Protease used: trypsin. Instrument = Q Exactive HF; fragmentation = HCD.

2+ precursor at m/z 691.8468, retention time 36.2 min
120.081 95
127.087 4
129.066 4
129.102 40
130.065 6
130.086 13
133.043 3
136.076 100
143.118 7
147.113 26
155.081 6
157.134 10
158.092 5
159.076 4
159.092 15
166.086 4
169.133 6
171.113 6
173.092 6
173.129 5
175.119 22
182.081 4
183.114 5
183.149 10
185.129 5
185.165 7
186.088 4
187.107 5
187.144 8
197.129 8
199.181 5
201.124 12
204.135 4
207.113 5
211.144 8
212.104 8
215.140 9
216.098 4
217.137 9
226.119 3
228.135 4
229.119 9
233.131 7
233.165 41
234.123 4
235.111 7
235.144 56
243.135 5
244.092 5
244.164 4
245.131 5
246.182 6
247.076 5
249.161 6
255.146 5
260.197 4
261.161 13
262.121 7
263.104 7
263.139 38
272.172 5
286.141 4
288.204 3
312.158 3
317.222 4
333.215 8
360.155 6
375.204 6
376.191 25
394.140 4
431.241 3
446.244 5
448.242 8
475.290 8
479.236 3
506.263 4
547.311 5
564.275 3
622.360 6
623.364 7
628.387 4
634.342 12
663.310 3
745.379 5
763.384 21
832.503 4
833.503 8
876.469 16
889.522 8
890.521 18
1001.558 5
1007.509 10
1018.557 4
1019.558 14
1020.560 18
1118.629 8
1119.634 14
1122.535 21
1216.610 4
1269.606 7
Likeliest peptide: IFDMIESVDSVK, probability 0.99
Modifications: none
Molecular formula: C61H99N13O21S
Calculated mass: 1381.6799 Da
Error: -0.6 ppm
Intensity explained: 35%
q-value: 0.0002
Order taken from the database: none
Peak assignments: immonium F = 120.081, y1-H2O = 129.102, y1-NH3 = 130.086, y1 = 147.113, a2 = 233.165, y2 = 246.182, b2 = 261.161, y3 = 333.215, b3 = 376.191, y4 = 448.242, y5 = 547.311, y6 = 634.342, y7-H2O = 745.379, y7 = 763.384, y8 = 876.469, y9 = 1007.509, y10 = 1122.535, y11 = 1269.606
Looks chimeric with: VYVEGPLFGGTLK [z=2] - y2 = 260.197, b2 = 263.139, y5 = 475.290, y6 = 622.360, y9 = 889.522, y10 = 1018.557